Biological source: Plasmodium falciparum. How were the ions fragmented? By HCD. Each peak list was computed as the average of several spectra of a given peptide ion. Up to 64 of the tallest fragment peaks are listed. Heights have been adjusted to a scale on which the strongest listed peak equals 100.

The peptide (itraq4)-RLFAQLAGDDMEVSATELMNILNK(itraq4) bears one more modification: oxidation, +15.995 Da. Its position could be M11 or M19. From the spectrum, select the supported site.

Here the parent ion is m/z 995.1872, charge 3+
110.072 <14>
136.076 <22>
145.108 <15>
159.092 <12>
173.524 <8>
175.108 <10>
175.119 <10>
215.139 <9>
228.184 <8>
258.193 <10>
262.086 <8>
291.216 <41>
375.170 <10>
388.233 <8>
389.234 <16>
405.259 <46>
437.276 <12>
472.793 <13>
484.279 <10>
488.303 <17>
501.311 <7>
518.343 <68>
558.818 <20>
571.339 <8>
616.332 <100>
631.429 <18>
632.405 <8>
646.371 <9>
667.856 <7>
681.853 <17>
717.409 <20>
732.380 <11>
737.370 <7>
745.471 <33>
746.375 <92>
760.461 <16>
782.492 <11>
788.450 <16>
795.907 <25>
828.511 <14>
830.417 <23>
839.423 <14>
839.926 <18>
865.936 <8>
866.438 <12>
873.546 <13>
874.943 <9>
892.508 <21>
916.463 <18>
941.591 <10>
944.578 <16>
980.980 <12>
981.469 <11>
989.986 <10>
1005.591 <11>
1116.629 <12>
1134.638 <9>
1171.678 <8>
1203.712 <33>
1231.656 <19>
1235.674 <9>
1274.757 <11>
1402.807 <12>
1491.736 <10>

Modification site M19, peptide (itraq4)-RLFAQLAGDDMEVSATELM(ox)NILNK(itraq4). Checked against b12++ at 746.375, b13++ at 795.907 and y6 at 892.508: M19 fits, no fit for M11.

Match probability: 0.99
Fragment matches: 616.332 -> b10++, 746.375 -> b12++, 518.343 -> y3, 405.259 -> y2, 291.216 -> y1, 745.471 -> y5, 795.907 -> b13++, 830.417 -> b14-H2O++, 892.508 -> y6, 558.818 -> b9++, 1231.656 -> b10, 916.463 -> b16-H2O++, 839.926 -> b14++ isotope, 631.429 -> y4, 681.853 -> b11++, 944.578 -> b7, 760.461 -> b5, 145.108 -> intact tag, 828.511 -> y6-CH4SO, 839.423 -> b14++, 873.546 -> b6, 472.793 -> b7++, 1116.629 -> b9, 437.276 -> b6++, 980.980 -> b17-H2O++, 866.438 -> b15-NH3++, 1005.591 -> y7, 981.469 -> b17-NH3++, 941.591 -> y7-CH4SO, 375.170 -> internal LM(ox)N, 989.986 -> b17++, 1491.736 -> b12, 1134.638 -> y8, 874.943 -> b15++, 1235.674 -> y9, 865.936 -> b15-H2O++, 1171.678 -> y9-CH4SO, 262.086 -> internal M(ox)N, 388.233 -> y2-NH3, 632.405 -> b4, 737.370 -> b12-H2O++, 501.311 -> b8++